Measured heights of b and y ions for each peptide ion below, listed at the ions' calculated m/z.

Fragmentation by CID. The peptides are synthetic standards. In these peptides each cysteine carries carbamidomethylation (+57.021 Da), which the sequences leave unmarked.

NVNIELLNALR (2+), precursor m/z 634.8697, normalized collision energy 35
214.119 ... 22 = b2,
288.203 ... 14 = y2,
293.687 ... 1 = y5^2,
328.162 ... 21 = b3,
359.240 ... 14 = y3,
441.246 ... 39 = b4,
471.293 ... 2 = y8^2,
473.283 ... 64 = y4,
528.314 ... 10 = y9^2,
570.288 ... 21 = b5,
577.848 ... 7 = y10^2,
586.367 ... 42 = y5,
683.372 ... 23 = b6,
699.451 ... 34 = y6,
796.456 ... 38 = b7,
828.494 ... 100 = y7,
910.499 ... 9 = b8,
941.578 ... 28 = y8,
981.536 ... 14 = b9,
1055.621 ... 88 = y9,
1094.620 ... 17 = b10

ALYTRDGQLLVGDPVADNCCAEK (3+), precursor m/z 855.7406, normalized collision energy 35
276.155 ... 1 = y2,
347.193 ... 2 = y3,
348.192 ... 2 = b3,
453.227 ... 3 = b8^2,
484.184 ... 2 = y8^2,
507.223 ... 7 = y4,
509.769 ... 22 = b9^2,
566.311 ... 41 = b10^2,
582.245 ... 100 = y10^2,
605.341 ... 4 = b5,
615.846 ... 50 = b11^2,
639.758 ... 15 = y11^2,
644.356 ... 8 = b12^2,
667.254 ... 10 = y5,
668.269 ... 34 = y12^2,
701.870 ... 44 = b13^2,
717.803 ... 28 = y13^2,
720.367 ... 3 = b6,
750.396 ... 8 = b14^2,
774.345 ... 14 = y14^2,
777.389 ... 4 = b7,
781.297 ... 22 = y6,
799.930 ... 37 = b15^2,
830.887 ... 5 = y15^2,
835.449 ... 38 = b16^2,
892.963 ... 6 = b17^2,
896.324 ... 36 = y7,
905.448 ... 14 = b8,
923.427 ... 1 = y17^2,
949.984 ... 5 = b18^2,
967.361 ... 46 = y8,
1018.532 ... 26 = b9,
1029.999 ... 4 = b19^2,
1066.429 ... 8 = y9,
1110.015 ... 4 = b20^2,
1131.616 ... 25 = b10,
1145.533 ... 18 = b21^2,
1163.482 ... 61 = y10,
1191.047 ... 4 = y21^2,
1210.054 ... 23 = b22^2,
1230.684 ... 21 = b11,
1278.509 ... 11 = y11,
1287.706 ... 8 = b12,
1335.530 ... 39 = y12,
1402.733 ... 30 = b13,
1434.599 ... 7 = y13

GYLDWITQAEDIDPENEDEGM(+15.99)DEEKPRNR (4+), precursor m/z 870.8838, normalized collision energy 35
334.176 ... 2 = b3,
335.709 ... 2 = y5^2,
400.230 ... 2 = y6^2,
449.203 ... 4 = b4,
464.752 ... 4 = y7^2,
497.888 ... 1 = y12^3,
522.265 ... 3 = y8^2,
578.916 ... 2 = y14^3,
624.294 ... 4 = y10^2,
635.282 ... 15 = b5,
654.282 ... 26 = y16^3,
670.411 ... 2 = y5,
688.815 ... 10 = y11^2,
692.624 ... 29 = y17^3,
730.319 ... 15 = y18^3,
746.328 ... 6 = y12^2,
748.366 ... 30 = b6,
768.661 ... 12 = y19^3,
799.453 ... 2 = y6,
810.850 ... 5 = y13^2,
811.675 ... 29 = y20^3,
835.354 ... 62 = y21^3,
849.414 ... 14 = b7,
878.040 ... 2 = y22^3,
911.723 ... 81 = y23^3,
928.496 ... 5 = y7,
932.392 ... 5 = y15^2,
949.418 ... 42 = y24^3,
977.473 ... 11 = b8,
980.919 ... 84 = y16^2,
1011.444 ... 55 = y25^3,
1038.432 ... 30 = y17^2,
1043.523 ... 1 = y8,
1048.510 ... 6 = b9,
1049.786 ... 100 = y26^3,
1064.791 ... 2 = b27^3,
1087.481 ... 32 = y27^3,
1094.974 ... 10 = y18^2,
1152.488 ... 11 = y19^2,
1177.552 ... 3 = b10,
1217.009 ... 7 = y20^2,
1252.528 ... 10 = y21^2,
1292.579 ... 5 = b11,
1405.663 ... 3 = b12,
1520.690 ... 6 = b13

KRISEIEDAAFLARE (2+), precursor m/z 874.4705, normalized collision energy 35
285.203 ... 1 = b2,
304.162 ... 1 = y2,
375.199 ... 3 = y3,
485.319 ... 2 = b4,
486.261 ... 2 = b8^2,
488.283 ... 3 = y4,
521.780 ... 1 = b9^2,
557.299 ... 1 = b10^2,
614.362 ... 13 = b5,
630.833 ... 5 = b11^2,
635.351 ... 3 = y5,
687.375 ... 2 = b12^2,
706.388 ... 4 = y6,
722.893 ... 2 = b13^2,
727.446 ... 35 = b6,
777.425 ... 100 = y7,
800.944 ... 26 = b14^2,
810.423 ... 68 = y14^2,
856.489 ... 38 = b7,
892.452 ... 14 = y8,
971.516 ... 88 = b8,
1021.495 ... 6 = y9,
1042.553 ... 2 = b9,
1113.590 ... 4 = b10,
1134.579 ... 14 = y10,
1260.658 ... 3 = b11,
1263.622 ... 2 = y11,
1350.654 ... 6 = y12,
1373.742 ... 3 = b12,
1444.779 ... 2 = b13,
1463.738 ... 10 = y13

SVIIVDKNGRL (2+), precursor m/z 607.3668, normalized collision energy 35
187.108 ... 11 = b2,
288.203 ... 1 = y2,
294.185 ... 1 = y5^2,
300.192 ... 39 = b3,
345.224 ... 7 = y3,
351.698 ... 4 = y6^2,
401.233 ... 14 = y7^2,
413.276 ... 25 = b4,
435.258 ... 3 = b8^2,
457.775 ... 75 = y8^2,
459.267 ... 31 = y4,
512.344 ... 8 = b5,
514.317 ... 100 = y9^2,
541.819 ... 58 = b10^2,
563.851 ... 6 = y10^2,
587.362 ... 45 = y5,
627.371 ... 8 = b6,
702.389 ... 61 = y6,
801.458 ... 63 = y7,
869.509 ... 3 = b8,
914.542 ... 37 = y8,
926.531 ... 1 = b9,
1027.626 ... 11 = y9

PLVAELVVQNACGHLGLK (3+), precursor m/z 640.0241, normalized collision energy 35
211.144 ... 9 = b2,
310.213 ... 6 = b3,
317.218 ... 3 = y3,
381.250 ... 3 = b4,
392.710 ... 2 = y7^2,
430.302 ... 2 = y4,
485.250 ... 2 = y9^2,
510.292 ... 4 = b5,
549.280 ... 5 = y10^2,
567.361 ... 4 = y5,
598.814 ... 7 = y11^2,
623.376 ... 11 = b6,
624.383 ... 9 = y6,
648.348 ... 3 = y12^2,
704.890 ... 9 = y13^2,
722.445 ... 12 = b7,
744.885 ... 3 = b14^2,
769.411 ... 12 = y14^2,
784.413 ... 11 = y7,
801.427 ... 2 = b15^2,
804.930 ... 39 = y15^2,
821.513 ... 4 = b8,
829.938 ... 2 = b16^2,
854.464 ... 100 = y16^2,
855.451 ... 26 = y8,
911.006 ... 14 = y17^2,
949.572 ... 2 = b9,
969.493 ... 8 = y9,
1097.552 ... 3 = y10,
1196.620 ... 2 = y11

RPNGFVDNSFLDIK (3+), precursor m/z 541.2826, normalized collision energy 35
254.161 ... 12 = b2,
260.197 ... 64 = y2,
286.651 ... 12 = b5^2,
318.192 ... 4 = y5^2,
336.185 ... 43 = b6^2,
361.708 ... 5 = y6^2,
368.204 ... 3 = b3,
375.224 ... 25 = y3,
393.698 ... 42 = b7^2,
418.729 ... 13 = y7^2,
425.226 ... 8 = b4,
450.720 ... 39 = b8^2,
476.243 ... 38 = y8^2,
488.308 ... 49 = y4,
494.236 ... 100 = b9^2,
525.777 ... 18 = y9^2,
567.770 ... 30 = b10^2,
572.294 ... 70 = b5,
624.312 ... 36 = b11^2,
635.376 ... 72 = y5,
671.362 ... 47 = b6,
681.826 ... 82 = b12^2,
684.843 ... 7 = y12^2,
722.408 ... 34 = y6,
738.367 ... 37 = b13^2,
786.389 ... 18 = b7,
836.451 ... 21 = y7,
900.432 ... 8 = b8,
951.478 ... 29 = y8,
987.464 ... 4 = b9,
1050.547 ... 5 = y9

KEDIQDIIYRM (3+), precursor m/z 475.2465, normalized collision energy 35
150.058 ... 2 = y1,
235.115 ... 1 = y3^2,
291.657 ... 19 = y4^2,
306.159 ... 5 = y2,
307.661 ... 8 = b5^2,
348.199 ... 7 = y5^2,
365.174 ... 10 = b6^2,
405.713 ... 3 = y6^2,
421.716 ... 49 = b7^2,
469.223 ... 53 = y3,
469.742 ... 9 = y7^2,
486.256 ... 6 = b4,
559.790 ... 4 = b9^2,
582.307 ... 100 = y4,
614.314 ... 7 = b5,
637.841 ... 31 = b10^2,
648.319 ... 1 = y10^2,
695.391 ... 3 = y5,
729.341 ... 46 = b6,
810.418 ... 7 = y6,
842.425 ... 28 = b7